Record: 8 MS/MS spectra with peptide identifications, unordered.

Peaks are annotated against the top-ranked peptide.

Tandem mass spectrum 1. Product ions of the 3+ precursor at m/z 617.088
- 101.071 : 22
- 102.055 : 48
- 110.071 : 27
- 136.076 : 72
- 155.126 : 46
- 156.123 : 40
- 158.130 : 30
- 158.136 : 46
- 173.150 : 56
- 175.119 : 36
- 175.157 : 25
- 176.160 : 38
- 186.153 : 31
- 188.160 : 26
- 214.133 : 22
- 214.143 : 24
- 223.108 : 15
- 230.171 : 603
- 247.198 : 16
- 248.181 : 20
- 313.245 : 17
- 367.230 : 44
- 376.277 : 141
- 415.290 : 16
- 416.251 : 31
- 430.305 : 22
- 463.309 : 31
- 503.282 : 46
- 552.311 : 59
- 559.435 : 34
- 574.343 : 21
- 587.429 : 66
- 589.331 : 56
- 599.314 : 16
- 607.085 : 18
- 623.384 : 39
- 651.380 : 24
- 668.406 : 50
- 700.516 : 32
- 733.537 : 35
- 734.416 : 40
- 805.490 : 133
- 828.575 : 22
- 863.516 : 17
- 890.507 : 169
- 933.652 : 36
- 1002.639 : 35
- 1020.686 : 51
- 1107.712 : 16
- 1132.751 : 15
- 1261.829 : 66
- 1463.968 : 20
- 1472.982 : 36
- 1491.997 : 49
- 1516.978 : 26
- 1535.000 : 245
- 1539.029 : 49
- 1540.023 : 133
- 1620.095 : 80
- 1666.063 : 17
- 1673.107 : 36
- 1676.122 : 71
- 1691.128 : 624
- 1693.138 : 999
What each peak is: immonium Q 101.071; intact tag 230.171; y_1 376.277; a_1 559.435; b_1 587.429; b_2 700.516; y_2 733.537; b_3 828.575; y_4 933.652; b_5 1002.639; y_5 1020.686; y_7 1261.829; b_7 1472.982
Proposed sequence: [+229.1629]-K[+229.1629]LQSSLK[+229.1629]K[+229.1629] via the M+1 peak
Posterior probability: 90%

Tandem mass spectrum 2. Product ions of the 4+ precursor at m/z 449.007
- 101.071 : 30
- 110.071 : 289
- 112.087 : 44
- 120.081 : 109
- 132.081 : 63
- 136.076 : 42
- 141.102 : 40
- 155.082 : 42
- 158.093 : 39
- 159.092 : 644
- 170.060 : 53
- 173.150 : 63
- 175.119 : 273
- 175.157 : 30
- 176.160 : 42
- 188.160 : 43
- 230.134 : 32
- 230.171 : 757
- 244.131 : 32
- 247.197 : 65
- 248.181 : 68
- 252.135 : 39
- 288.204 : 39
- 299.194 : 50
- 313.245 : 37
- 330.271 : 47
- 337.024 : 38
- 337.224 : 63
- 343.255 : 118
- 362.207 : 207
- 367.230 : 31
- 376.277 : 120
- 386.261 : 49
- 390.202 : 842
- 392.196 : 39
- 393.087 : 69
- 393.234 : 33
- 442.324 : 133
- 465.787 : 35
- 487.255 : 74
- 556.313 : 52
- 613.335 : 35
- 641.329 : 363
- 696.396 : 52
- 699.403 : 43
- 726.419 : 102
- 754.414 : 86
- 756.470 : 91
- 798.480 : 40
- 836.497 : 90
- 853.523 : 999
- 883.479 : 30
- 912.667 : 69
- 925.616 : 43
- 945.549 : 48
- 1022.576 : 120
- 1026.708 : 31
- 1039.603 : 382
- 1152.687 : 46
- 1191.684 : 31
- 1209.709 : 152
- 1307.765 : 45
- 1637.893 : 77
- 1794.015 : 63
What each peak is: immonium H 110.071; immonium R-NH3 112.087; int(PG) 155.082; y_1-NH3 158.093; immonium W 159.092; y_1 175.119; intact tag 230.171; int(PPG) 252.135; a_1 362.207; b_1 390.202; b_2 487.255; a_3 556.313; a_4 613.335; b_4 641.329; a_5 726.419; b_5 754.414; y_4 756.470; y_5-NH3 836.497; y_5 853.523; y_6-NH3 1022.576; y_6 1039.603; y_7 1152.687; y_8 1209.709
Proposed sequence: [+229.1629]-C[+57.0215]PPGIWPSHK[+229.1629]R
Posterior probability: 99%
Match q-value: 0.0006 | From protein: Cyclin-G-associated kinase (GAK, O14976) | Protein positions: 544-554 | Organism: Homo sapiens

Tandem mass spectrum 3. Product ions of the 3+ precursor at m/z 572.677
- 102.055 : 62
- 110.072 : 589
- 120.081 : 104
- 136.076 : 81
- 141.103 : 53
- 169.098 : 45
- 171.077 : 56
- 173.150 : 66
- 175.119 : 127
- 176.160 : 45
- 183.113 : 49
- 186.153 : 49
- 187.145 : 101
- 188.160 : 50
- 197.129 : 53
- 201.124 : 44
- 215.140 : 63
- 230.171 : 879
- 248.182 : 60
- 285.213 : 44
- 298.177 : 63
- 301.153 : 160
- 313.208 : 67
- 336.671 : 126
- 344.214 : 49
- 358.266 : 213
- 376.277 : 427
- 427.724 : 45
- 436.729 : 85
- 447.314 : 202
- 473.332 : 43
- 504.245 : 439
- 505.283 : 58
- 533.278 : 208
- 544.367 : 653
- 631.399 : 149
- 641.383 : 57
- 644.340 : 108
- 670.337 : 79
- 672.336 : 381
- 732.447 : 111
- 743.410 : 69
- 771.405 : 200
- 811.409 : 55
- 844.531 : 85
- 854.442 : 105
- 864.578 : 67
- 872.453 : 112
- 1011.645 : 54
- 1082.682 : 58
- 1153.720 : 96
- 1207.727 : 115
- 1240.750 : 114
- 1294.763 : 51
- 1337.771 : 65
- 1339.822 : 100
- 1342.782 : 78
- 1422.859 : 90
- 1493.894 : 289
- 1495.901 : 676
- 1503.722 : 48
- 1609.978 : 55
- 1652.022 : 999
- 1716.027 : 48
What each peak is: immonium F 120.081; intact tag 230.171; y_1-H2O 358.266; y_1 376.277; b_5-CH4SO 641.383; y_3 864.578; y_4 1011.645; y_5 1082.682; y_6 1153.720; y_7 1240.750; y_8 1339.822; parent 1716.027
Proposed sequence: [+229.1629]-M[+15.9949]VSAAFMK[+229.1629]K[+229.1629]
Posterior probability: 90%
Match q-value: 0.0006 | From protein: DNA replication licensing factor MCM3 (MCM3, P25205) | Protein positions: 562-570 | Organism: Homo sapiens

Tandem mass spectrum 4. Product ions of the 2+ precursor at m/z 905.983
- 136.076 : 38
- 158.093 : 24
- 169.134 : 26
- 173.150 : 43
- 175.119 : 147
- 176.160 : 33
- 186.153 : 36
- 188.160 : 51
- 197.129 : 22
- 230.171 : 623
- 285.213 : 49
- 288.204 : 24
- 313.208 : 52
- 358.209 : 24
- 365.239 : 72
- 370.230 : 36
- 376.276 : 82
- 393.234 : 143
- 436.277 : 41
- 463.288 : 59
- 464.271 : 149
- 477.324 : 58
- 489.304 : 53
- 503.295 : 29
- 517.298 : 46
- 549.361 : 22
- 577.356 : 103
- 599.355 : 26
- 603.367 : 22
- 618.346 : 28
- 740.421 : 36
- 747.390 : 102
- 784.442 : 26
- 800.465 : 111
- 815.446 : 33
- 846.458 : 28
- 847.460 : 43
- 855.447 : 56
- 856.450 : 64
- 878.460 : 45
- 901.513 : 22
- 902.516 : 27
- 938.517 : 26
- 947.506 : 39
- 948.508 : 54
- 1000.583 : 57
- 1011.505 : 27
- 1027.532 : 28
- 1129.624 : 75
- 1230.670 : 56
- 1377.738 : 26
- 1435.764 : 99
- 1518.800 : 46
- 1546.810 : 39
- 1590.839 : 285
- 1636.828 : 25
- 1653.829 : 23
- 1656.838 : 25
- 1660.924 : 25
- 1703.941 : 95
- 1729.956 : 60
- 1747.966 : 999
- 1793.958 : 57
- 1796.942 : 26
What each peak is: y_1-NH3 158.093; y_1 175.119; intact tag 230.171; y_2 288.204; y_3-NH3 358.209; b_2-CH4SO 370.230; y_5 503.295; b_3-CH4SO 517.298; b_4-CH4SO 618.346; b_5-CH4SO 747.390; y_8 800.465; b_6-CH4SO 846.458; y_9 901.513; b_7-CH4SO 947.506; y_10 1000.583; b_7 1011.505; y_11 1129.624; y_12 1230.670; y_13 1377.738
Proposed sequence: [+229.1629]-M[+15.9949]GFTEVTPVTGASLR
Posterior probability: 90%
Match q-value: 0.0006 | From protein: Double-stranded RNA-specific adenosine deaminase (ADAR, P55265) | Protein positions: 802-816 | Organism: Homo sapiens

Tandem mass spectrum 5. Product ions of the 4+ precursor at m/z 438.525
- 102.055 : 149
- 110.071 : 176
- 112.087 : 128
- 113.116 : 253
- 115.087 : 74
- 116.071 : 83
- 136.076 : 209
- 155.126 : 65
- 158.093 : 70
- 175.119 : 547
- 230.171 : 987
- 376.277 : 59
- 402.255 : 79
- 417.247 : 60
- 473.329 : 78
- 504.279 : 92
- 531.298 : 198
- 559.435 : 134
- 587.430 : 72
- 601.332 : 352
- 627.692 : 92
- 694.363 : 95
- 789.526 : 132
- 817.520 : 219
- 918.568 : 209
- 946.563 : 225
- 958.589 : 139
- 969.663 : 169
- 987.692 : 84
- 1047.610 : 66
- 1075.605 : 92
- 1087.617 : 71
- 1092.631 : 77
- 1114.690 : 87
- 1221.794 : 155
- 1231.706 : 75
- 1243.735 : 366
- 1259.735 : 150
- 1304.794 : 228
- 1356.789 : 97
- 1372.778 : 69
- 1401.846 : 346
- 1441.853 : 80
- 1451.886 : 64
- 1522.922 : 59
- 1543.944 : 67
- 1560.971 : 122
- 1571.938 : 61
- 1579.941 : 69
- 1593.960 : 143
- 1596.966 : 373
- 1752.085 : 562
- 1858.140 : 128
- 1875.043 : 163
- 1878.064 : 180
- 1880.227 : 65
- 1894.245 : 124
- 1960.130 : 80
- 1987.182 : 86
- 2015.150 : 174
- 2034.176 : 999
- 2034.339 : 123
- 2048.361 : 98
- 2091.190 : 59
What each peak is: immonium E 102.055; immonium R-NH3 112.087; immonium Y 136.076; y_1-NH3 158.093; y_1 175.119; intact tag 230.171; b_2 402.255; b_3 531.298; b_4 694.363; y_4-NH3 969.663
Proposed sequence: [+229.1629]-ATEYAPK[+229.1629]K[+229.1629]R
Posterior probability: 90%
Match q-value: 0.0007 | From protein: Small ribosomal subunit protein mS31 (MRPS31, Q92665) | Protein positions: 139-147 | Organism: Homo sapiens

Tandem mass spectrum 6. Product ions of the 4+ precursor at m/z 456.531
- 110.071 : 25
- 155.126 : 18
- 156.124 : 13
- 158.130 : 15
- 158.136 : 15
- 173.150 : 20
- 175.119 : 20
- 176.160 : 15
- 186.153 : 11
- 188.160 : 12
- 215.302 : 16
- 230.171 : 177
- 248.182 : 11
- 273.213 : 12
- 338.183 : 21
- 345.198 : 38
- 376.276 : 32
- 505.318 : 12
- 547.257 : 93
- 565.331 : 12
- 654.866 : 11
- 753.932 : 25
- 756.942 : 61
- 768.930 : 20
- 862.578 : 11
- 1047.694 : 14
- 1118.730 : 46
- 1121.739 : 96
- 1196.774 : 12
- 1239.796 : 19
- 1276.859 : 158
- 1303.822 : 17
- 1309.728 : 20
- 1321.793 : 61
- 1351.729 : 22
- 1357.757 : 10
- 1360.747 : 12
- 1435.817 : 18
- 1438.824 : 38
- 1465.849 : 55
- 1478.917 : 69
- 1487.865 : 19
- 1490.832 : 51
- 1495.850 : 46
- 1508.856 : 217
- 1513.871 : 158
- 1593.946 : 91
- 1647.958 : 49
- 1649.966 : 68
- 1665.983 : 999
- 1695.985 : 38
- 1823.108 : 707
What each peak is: intact tag 230.171; b_1 345.198; y_1 376.276; y_2 505.318; b_3 547.257; y_3 862.578; y_5 1276.859; y_7 1478.917; parent 1823.108
Proposed sequence: [+229.1629]-DSDGK[+229.1629]K[+229.1629]EK[+229.1629]
Posterior probability: 90%
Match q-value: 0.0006 | From protein: Scaffold attachment factor B1 (SAFB, Q15424) | Protein positions: 496-503 | Organism: Homo sapiens

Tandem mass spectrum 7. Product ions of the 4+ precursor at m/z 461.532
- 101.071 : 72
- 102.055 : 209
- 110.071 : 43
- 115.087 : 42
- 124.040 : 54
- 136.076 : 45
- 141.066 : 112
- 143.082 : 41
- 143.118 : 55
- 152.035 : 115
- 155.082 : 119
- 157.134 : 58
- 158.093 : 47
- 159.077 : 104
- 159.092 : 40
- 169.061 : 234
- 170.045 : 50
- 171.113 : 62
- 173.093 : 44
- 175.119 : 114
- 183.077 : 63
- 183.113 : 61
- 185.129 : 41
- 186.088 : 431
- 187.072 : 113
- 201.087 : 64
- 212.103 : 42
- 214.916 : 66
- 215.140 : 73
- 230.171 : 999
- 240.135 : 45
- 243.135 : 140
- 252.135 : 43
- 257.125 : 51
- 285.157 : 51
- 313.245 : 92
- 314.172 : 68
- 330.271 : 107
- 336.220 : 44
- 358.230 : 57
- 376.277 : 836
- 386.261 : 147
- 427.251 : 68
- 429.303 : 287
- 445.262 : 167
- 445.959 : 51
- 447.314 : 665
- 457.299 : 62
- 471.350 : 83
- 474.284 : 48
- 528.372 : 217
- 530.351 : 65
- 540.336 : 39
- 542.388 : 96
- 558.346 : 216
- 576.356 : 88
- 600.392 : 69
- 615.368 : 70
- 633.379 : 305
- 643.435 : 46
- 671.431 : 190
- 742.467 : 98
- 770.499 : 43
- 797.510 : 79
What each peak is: immonium Q 101.071; intact tag 230.171; y_1 376.277; y_2-H2O 429.303; y_2 447.314; y_3-H2O 542.388; b_4 615.368
Proposed sequence: [+229.1629]-AQVSLNVLNDLAK[+229.1629]
Posterior probability: 90%
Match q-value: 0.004 | From protein: Utrophin (UTRN, P46939) | Protein positions: 930-942 | Organism: Homo sapiens

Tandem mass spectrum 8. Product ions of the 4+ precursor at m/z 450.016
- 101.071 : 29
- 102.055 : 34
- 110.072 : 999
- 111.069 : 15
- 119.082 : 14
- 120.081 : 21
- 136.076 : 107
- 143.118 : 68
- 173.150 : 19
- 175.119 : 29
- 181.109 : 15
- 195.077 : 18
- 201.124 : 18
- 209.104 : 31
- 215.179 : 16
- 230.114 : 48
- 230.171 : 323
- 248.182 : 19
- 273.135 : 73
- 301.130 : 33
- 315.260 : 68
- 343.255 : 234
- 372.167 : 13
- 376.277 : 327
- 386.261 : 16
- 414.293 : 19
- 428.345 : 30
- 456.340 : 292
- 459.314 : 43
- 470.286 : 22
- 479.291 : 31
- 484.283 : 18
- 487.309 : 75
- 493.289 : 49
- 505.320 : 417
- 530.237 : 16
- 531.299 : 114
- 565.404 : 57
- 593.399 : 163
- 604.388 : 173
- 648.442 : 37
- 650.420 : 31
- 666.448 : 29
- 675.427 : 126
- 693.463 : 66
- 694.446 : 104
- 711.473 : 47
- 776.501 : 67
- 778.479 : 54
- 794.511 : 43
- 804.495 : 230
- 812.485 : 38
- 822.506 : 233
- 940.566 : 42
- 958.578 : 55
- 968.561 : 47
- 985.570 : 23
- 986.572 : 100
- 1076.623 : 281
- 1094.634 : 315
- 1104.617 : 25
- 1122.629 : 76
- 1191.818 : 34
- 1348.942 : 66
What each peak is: immonium Q 101.071; immonium E 102.055; immonium H 110.072; immonium Y 136.076; int(HA-CO) 181.109; int(HA) 209.104; int(TQ) 230.114; intact tag 230.171; int(YH-CO) 273.135; int(YH) 301.130; a_1 315.260; b_1 343.255; int(YHA) 372.167; y_1 376.277; a_2 428.345; b_2 456.340; b_6-H2O++ 484.283; y_2-H2O 487.309; b_6++ 493.289; y_2 505.320; int(HTQY) 530.237; a_3 565.404; b_3 593.399; y_3 604.388; a_4 666.448; y_4 675.427; b_4 694.446; a_5 794.511; b_5-H2O 804.495; y_5 812.485; b_5 822.506; b_6 985.570; a_7 1094.634; b_7-H2O 1104.617; b_7 1122.629
Proposed sequence: [+229.1629]-LLHTQYHAVEK[+229.1629]
Posterior probability: 99%
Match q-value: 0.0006 | From protein: Cytosolic iron-sulfur assembly component 3 (CIAO3, Q9H6Q4) | Protein positions: 457-467 | Organism: Homo sapiens

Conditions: The sample was taken from Homo sapiens. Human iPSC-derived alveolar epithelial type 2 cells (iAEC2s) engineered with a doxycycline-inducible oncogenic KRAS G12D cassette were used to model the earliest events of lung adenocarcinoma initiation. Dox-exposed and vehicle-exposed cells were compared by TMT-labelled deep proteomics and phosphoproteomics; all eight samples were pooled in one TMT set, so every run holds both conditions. Proteins were subjected to digestion with trypsin. Spectra from Q Exactive HF-X. Fragment m/z values are singly charged equivalents where a charge could be assigned, and as recorded otherwise.